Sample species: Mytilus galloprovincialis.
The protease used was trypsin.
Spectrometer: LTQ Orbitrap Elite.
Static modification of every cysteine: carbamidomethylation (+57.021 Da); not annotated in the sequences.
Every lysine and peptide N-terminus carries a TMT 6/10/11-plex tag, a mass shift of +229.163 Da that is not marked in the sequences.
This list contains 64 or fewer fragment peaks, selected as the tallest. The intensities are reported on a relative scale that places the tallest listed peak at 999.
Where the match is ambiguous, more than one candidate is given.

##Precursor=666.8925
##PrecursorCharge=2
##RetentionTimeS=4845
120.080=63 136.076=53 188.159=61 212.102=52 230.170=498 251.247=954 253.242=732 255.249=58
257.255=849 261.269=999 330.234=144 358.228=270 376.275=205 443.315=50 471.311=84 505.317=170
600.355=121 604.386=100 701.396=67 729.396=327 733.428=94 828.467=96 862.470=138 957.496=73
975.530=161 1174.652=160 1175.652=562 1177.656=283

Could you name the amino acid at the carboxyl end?
K = lysine.

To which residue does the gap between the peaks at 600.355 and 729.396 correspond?
The gap equals 129.041 and corresponds to glutamate (E), which has a residue mass of 129.043.

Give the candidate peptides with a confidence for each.
QIEEVEK
Chance of being right: 0.98

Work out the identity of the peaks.
230.170 intact tag; 729.396 b4; 358.228 b1; 376.275 y1; 505.317 y2; 330.234 a1; 862.470 y5; 600.355 b3; 604.386 y3; 828.467 b5; 733.428 y4; 471.311 b2; 443.315 a2

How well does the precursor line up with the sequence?
Since the calculated m/z is 666.8924, the error works out to +0.2 ppm.

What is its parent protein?
Uncharacterized protein (MGAL_10B024551, A0A8B6CMQ4), residues 2753 to 2759; number of other genes with the same peptide: 2.